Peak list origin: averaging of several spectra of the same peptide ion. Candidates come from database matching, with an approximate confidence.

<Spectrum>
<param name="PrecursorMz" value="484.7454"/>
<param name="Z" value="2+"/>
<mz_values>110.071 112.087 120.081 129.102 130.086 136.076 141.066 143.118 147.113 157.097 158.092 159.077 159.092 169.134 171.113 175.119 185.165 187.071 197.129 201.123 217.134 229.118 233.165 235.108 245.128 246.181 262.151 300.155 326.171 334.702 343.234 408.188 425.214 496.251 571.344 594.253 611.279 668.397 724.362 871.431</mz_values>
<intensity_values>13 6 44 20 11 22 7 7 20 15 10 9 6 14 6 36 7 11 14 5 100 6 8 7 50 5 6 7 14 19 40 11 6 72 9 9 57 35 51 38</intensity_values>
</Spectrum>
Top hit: PFLN[+0.9840]AYSR, probability 99%
PTMs: deamidation on N4
Elemental formula: C45H65N11O13
Calculated mass: 967.4763 Da
From protein: Malate synthase A (aceB, P08997)
Taxon: Escherichia coli
Assignments: 112.087 [imm R-NH3], 120.081 [imm F], 136.076 [imm Y], 158.092 [y(1)-NH3], 159.077 [int N[+0.9840]A-CO], 175.119 [y(1)], 187.071 [int N[+0.9840]A], 201.123 [int LN[+0.9840]-CO], 217.134 [a(2)], 229.118 [int LN[+0.9840]], 235.108 [int AY], 245.128 [b(2)], 262.151 [y(2)], 300.155 [int LN[+0.9840]A], 408.188 [y(3)-NH3], 425.214 [y(3)], 496.251 [y(4)], 594.253 [y(5)-NH3], 611.279 [y(5)], 724.362 [y(6)], 871.431 [y(7)]

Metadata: Organism of origin: Escherichia coli. These are HCD spectra.